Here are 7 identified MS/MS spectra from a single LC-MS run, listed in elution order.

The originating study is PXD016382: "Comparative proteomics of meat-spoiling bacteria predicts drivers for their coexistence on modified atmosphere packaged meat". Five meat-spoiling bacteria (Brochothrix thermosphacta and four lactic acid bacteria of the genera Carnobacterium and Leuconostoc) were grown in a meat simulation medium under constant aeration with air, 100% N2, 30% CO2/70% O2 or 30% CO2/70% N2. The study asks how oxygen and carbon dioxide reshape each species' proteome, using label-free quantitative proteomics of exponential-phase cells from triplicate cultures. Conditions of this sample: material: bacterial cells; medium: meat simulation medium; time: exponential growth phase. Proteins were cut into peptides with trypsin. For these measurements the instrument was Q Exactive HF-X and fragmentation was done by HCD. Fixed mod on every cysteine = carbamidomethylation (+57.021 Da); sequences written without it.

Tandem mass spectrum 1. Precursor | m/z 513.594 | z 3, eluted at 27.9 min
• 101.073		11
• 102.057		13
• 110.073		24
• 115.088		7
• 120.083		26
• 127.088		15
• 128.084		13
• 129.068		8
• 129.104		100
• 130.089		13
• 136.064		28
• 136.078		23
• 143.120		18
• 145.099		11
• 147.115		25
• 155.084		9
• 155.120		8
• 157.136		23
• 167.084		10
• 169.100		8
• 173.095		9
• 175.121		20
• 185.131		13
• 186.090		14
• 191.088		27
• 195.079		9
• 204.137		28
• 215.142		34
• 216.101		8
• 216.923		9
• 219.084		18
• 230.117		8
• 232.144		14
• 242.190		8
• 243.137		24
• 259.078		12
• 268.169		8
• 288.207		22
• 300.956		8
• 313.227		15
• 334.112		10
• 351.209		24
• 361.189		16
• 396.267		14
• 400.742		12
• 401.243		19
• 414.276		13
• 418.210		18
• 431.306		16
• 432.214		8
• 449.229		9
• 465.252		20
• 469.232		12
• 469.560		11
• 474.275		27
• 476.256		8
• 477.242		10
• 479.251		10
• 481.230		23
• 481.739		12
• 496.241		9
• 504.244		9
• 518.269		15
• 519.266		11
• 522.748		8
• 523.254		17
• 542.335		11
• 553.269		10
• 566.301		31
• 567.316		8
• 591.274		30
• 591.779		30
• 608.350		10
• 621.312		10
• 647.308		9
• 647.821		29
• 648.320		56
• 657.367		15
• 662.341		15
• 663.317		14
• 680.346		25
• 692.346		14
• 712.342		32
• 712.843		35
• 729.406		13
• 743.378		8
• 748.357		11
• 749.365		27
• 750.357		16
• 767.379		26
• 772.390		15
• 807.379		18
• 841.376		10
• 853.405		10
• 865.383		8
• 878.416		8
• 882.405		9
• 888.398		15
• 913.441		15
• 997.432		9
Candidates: {"KLATQDDSNTNFGK": "99%"}
Modified residues: none
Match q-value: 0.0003
Protein match: Magnesium transporter MgtE (mgtE, A0AAW8RGW6)
Protein positions: 343-356
Neutral mass: 1537.760 Da
Residues the ladder does not order: K1-L2
Assigned peaks: 101.073: immonium Q, 120.083: immonium F, 129.104: y(1)-H2O, 130.089: y(1)-NH3, 147.115: y(1), 204.137: y(2), 242.190: b(2), 313.227: b(3), 351.209: y(3), 396.267: b(4)-H2O, 414.276: b(4), 465.252: y(4), 542.335: b(5), 566.301: y(5), 657.367: b(6), 662.341: y(6)-H2O, 663.317: y(6)-NH3, 680.346: y(6), 749.365: y(7)-H2O, 750.357: y(7)-NH3, 767.379: y(7), 772.390: b(7), 865.383: y(8)-NH3, 882.405: y(8), 997.432: y(9)
Likely also present: M(+15.99)ADAM(+15.99)IEGR (2+), giving 175.121: y(1), 219.084: b(2), 232.144: y(2), 334.112: b(3), 361.189: y(3), 474.275: y(4), 621.312: y(5), 692.346: y(6), 807.379: y(7), 878.416: y(8)

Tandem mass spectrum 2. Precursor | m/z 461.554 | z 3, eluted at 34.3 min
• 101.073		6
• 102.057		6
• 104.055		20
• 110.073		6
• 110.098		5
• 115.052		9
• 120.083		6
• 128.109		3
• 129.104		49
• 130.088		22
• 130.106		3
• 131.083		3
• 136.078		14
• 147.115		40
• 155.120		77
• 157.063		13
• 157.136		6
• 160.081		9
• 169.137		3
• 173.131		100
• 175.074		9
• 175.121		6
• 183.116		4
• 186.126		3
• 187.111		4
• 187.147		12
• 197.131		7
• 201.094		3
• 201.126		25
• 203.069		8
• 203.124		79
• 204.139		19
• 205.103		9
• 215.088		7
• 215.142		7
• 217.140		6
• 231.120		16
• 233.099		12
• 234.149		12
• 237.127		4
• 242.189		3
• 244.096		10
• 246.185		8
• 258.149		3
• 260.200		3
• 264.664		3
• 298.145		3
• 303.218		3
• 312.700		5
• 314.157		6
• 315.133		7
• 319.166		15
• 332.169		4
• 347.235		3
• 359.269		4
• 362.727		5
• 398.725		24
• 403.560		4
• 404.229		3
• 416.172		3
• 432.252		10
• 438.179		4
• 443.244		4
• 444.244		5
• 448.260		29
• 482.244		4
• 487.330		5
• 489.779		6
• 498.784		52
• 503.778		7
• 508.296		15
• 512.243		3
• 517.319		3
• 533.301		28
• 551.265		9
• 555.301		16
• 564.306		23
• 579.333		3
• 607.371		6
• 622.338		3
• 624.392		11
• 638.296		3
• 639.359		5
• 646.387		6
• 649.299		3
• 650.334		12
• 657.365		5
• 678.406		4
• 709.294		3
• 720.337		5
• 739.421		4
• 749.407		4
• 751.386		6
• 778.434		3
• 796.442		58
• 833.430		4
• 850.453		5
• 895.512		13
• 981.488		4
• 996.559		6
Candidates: {"SDSLM(+15.99)IAHYDSK": "90%"}
Modified residues: oxidation on M5
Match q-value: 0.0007
Neutral mass: 1381.640 Da
Residues the ladder does not order: S1-D2, S3-M5, Y9-D10
Assigned peaks: 104.055: immonium M, 110.073: immonium H, 129.104: y(1)-H2O, 130.088: y(1)-NH3, 130.106: y(1)-H2O iso1, 136.078: immonium Y, 147.115: y(1), 175.074: a(2), 203.069: b(2), 234.149: y(2), 512.243: y(4), 649.299: y(5), 720.337: y(6), 833.430: y(7)

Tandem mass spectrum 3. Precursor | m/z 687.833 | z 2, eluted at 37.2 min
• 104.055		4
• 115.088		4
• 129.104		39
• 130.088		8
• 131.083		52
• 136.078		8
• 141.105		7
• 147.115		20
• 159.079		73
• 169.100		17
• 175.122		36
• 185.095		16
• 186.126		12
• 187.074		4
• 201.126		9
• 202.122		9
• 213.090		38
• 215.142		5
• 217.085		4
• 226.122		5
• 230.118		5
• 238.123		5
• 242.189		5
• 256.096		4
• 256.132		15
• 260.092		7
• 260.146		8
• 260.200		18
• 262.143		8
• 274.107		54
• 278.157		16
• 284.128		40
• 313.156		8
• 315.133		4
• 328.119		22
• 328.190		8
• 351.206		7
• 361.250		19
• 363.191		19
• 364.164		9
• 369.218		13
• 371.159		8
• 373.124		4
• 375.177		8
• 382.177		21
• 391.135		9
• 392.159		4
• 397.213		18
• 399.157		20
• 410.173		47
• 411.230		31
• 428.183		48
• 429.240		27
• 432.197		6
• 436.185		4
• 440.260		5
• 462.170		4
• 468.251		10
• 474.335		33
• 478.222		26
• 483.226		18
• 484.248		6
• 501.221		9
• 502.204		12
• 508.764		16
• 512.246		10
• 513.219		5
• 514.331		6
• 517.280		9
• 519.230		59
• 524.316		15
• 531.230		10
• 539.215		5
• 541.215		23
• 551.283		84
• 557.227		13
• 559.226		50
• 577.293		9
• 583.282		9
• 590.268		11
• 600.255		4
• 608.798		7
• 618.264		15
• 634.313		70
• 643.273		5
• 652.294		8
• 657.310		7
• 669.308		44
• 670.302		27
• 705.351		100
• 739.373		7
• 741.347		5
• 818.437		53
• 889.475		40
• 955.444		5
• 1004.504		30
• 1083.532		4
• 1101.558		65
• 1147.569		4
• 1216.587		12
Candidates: {"SADPDALAGVDTDK": "99%"}
Modified residues: none
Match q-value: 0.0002
Neutral mass: 1373.651 Da
Residues the ladder does not order: S1-A2
Assigned peaks: 129.104: y(1)-H2O, 130.088: y(1)-NH3, 131.083: a(2), 147.115: y(1), 159.079: b(2), 185.095: internal-DP-CO, 187.074: internal-AD, 213.090: internal-DP, 217.085: internal-DT, 256.096: b(3)-H2O, 262.143: y(2), 274.107: b(3), 284.128: internal-ADP, 328.119: internal-DPD, 363.191: y(3), 371.159: b(4), 397.213: internal-PDAL, 399.157: internal-ADPD, 468.251: internal-PDALA, 478.222: y(4), 539.215: b(6)-H2O, 551.283: y(11)²⁺, 557.227: b(6), 577.293: y(5), 608.798: y(12)²⁺, 634.313: y(6), 705.351: y(7), 741.347: b(8), 818.437: y(8), 889.475: y(9), 1004.504: y(10), 1101.558: y(11), 1216.587: y(12)

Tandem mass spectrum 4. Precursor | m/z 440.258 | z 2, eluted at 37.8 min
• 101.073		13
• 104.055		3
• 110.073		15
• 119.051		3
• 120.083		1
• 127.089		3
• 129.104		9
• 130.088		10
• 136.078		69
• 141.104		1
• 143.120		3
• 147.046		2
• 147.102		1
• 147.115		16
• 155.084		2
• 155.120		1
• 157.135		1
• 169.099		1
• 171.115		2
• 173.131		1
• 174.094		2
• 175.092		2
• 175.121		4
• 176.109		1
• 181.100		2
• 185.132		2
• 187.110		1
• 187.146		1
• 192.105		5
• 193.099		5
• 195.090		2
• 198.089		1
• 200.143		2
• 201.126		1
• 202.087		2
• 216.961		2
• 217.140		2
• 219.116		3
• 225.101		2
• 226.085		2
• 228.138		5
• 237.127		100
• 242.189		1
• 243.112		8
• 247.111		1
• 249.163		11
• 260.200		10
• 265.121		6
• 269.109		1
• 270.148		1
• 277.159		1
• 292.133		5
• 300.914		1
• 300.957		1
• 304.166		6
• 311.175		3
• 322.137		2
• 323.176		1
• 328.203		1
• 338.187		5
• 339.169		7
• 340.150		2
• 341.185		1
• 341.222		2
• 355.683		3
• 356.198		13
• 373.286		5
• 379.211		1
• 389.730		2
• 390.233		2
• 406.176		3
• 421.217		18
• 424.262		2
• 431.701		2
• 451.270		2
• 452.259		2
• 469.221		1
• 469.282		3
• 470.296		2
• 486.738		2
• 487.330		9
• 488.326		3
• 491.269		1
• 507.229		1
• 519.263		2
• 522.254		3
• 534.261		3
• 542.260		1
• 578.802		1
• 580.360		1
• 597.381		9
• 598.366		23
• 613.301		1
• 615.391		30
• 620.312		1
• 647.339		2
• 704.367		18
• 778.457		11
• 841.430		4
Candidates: {"TYQNLLK": "99%"}
Modified residues: none
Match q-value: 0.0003
Neutral mass: 878.501 Da
Residues the ladder does not order: none
Assigned peaks: 101.073: immonium Q, 129.104: y(1)-H2O, 130.088: y(1)-NH3, 136.078: immonium Y, 147.115: y(1), 200.143: internal-NL-CO, 228.138: internal-NL, 237.127: a(2), 242.189: y(2)-H2O, 243.112: internal-QN, 247.111: b(2)-H2O, 260.200: y(2), 265.121: b(2), 292.133: internal-YQ, 341.222: internal-NLL, 356.198: internal-QNL, 373.286: y(3), 389.730: y(6)²⁺, 390.233: y(6)²⁺ iso1, 406.176: internal-YQN, 469.282: internal-QNLL, 487.330: y(4), 507.229: b(4), 519.263: internal-YQNL, 598.366: y(5)-NH3, 615.391: y(5), 620.312: b(5), 778.457: y(6)

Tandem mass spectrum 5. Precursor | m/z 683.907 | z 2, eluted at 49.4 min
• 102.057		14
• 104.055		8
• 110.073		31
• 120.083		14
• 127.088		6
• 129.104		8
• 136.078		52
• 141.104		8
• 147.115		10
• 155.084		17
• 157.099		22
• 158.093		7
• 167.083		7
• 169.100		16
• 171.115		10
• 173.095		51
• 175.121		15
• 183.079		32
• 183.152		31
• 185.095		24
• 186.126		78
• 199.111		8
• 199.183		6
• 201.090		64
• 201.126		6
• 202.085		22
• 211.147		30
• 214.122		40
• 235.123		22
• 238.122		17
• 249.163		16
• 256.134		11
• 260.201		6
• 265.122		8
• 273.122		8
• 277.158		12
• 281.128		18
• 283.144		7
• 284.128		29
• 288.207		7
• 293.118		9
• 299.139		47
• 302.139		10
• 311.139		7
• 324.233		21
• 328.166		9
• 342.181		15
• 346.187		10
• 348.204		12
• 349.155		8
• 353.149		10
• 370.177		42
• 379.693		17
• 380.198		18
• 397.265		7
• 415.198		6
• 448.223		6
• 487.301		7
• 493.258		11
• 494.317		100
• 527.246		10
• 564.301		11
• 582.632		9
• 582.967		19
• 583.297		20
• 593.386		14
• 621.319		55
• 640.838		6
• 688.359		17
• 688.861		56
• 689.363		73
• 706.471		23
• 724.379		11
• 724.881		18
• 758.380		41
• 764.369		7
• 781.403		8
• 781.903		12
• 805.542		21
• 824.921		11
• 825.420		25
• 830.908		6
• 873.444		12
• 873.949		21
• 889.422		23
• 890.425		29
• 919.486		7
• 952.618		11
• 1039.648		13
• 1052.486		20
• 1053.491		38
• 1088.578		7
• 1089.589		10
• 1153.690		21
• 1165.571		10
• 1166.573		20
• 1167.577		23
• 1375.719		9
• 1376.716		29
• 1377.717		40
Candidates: {"NVNSFVLVPHIK": "99%"}
Modified residues: none
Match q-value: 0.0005
Protein match: PD-(D/E)XK motif protein (MX635_10175, A0AAW8REZ8)
Protein positions: 5-16
Neutral mass: 1365.799 Da
Residues the ladder does not order: N1-V2
Assigned peaks: 110.073: immonium H, 120.083: immonium F, 129.104: y(1)-H2O, 147.115: y(1), 186.126: a(2), 214.122: b(2), 260.201: y(2), 311.139: b(3)-NH3, 328.166: b(3), 349.155: internal-NSF, 397.265: y(3), 415.198: b(4), 448.223: internal-VNSF, 494.317: y(4), 593.386: y(5), 706.471: y(6), 805.542: y(7), 952.618: y(8), 1039.648: y(9), 1153.690: y(10)
Likely also present: EATPSNAPILYMHGAFGNR (3+), giving 175.121: y(1), 201.090: b(2), 302.139: b(3), 346.187: y(3), 493.258: y(4), 564.301: y(5), 621.319: y(6), 758.380: y(7), 889.422: y(8), 1052.486: y(9), 1165.571: y(10), 1375.719: y(12)

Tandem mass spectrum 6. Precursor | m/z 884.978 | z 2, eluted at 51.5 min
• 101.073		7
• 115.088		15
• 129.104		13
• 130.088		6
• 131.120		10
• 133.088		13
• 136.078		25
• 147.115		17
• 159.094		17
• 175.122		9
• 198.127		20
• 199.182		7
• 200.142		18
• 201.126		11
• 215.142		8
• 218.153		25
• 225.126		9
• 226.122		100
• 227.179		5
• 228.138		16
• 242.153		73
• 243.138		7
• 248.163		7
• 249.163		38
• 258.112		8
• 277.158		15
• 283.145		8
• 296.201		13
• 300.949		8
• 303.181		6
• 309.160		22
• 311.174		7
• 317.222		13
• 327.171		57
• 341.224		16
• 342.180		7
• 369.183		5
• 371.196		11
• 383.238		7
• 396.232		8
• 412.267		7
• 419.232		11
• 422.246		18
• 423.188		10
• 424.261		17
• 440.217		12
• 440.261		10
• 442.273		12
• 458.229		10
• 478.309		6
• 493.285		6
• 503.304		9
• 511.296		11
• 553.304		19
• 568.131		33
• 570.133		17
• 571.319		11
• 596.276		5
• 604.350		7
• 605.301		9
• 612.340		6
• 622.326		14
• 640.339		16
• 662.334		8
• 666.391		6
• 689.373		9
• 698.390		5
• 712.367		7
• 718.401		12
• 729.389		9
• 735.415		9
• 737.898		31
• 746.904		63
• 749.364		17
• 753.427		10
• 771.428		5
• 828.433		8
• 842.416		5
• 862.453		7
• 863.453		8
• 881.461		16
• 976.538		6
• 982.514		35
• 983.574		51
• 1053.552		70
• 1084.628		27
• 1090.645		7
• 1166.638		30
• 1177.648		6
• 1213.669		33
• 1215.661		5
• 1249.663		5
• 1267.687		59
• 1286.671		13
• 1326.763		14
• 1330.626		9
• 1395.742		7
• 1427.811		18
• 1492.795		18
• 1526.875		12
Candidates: {"IYPQTIATYNTWVAK": "99%"}
Modified residues: none
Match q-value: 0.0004
Neutral mass: 1767.941 Da
Residues the ladder does not order: none
Assigned peaks: 101.073: immonium Q, 129.104: y(1)-H2O, 130.088: y(1)-NH3, 136.078: immonium Y, 147.115: y(1), 159.094: immonium W, 200.142: y(2)-H2O, 201.126: y(2)-NH3, 218.153: y(2), 249.163: a(2), 277.158: b(2), 309.160: internal-PQT-H2O, 317.222: y(3), 327.171: internal-PQT, 503.304: y(4), 511.296: internal-PQTIA, 604.350: y(5), 612.340: internal-PQTIAT, 689.373: y(12)-H2O²⁺, 698.390: b(6)-H2O, 718.401: y(6), 737.898: y(13)-H2O²⁺, 746.904: y(13)²⁺, 828.433: y(14)²⁺, 863.453: y(7)-H2O, 881.461: y(7), 982.514: y(8), 1053.552: y(9), 1166.638: y(10), 1249.663: y(11)-H2O, 1267.687: y(11), 1395.742: y(12), 1492.795: y(13)
Likely also present: IQVTIETPQQTLLQR (2+), giving 175.122: y(1), 242.153: b(2), 303.181: y(2), 341.224: b(3), 442.273: b(4), 983.574: y(8), 1084.628: y(9), 1213.669: y(10), 1326.763: y(11), 1427.811: y(12), 1526.875: y(13)

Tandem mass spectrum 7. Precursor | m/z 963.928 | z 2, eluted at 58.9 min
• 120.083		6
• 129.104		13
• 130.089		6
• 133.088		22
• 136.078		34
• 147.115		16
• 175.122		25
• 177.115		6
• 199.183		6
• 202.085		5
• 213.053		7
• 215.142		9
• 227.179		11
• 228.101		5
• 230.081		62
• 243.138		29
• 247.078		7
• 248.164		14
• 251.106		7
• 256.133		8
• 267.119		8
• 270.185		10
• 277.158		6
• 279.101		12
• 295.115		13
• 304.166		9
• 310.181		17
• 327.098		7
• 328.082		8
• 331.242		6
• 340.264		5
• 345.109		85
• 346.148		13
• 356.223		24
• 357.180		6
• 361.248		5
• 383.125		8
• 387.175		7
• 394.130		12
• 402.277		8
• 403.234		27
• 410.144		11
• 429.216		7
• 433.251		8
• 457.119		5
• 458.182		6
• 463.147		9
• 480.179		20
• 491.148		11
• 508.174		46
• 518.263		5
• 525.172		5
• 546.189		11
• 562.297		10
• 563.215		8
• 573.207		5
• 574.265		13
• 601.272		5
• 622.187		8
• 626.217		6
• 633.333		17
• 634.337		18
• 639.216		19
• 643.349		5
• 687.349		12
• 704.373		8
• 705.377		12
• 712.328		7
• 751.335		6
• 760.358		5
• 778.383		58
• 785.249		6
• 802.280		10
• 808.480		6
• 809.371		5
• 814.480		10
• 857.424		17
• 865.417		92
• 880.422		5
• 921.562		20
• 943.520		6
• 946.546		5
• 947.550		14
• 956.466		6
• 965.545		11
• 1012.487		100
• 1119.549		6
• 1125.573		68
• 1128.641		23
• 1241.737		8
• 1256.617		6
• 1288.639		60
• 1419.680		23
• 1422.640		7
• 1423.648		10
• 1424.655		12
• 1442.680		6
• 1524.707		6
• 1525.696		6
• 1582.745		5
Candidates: {"NDDYMYLFSPYDVER": "99%"}
Modified residues: none
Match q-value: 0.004
Neutral mass: 1925.841 Da
Residues the ladder does not order: N1-D2, P10-Y11
Assigned peaks: 120.083: immonium F, 136.078: immonium Y, 175.122: y(1), 202.085: a(2), 213.053: b(2)-NH3, 230.081: b(2), 251.106: internal-DY-CO, 267.119: internal-YM-CO, 277.158: internal-YL, 279.101: internal-DY, 295.115: internal-YM, 304.166: y(2), 327.098: b(3)-H2O, 328.082: b(3)-NH3, 345.109: b(3), 394.130: internal-DDY, 403.234: y(3), 410.144: internal-DYM, 458.182: internal-YMY, 480.179: a(4), 491.148: b(4)-NH3, 508.174: b(4), 518.263: y(4), 525.172: internal-DDYM, 573.207: internal-DYMY, 622.187: b(5)-NH3, 639.216: b(5), 778.383: y(6), 785.249: b(6)-NH3, 802.280: b(6), 865.417: y(7), 1012.487: y(8), 1125.573: y(9), 1288.639: y(10), 1419.680: y(11), 1582.745: y(12)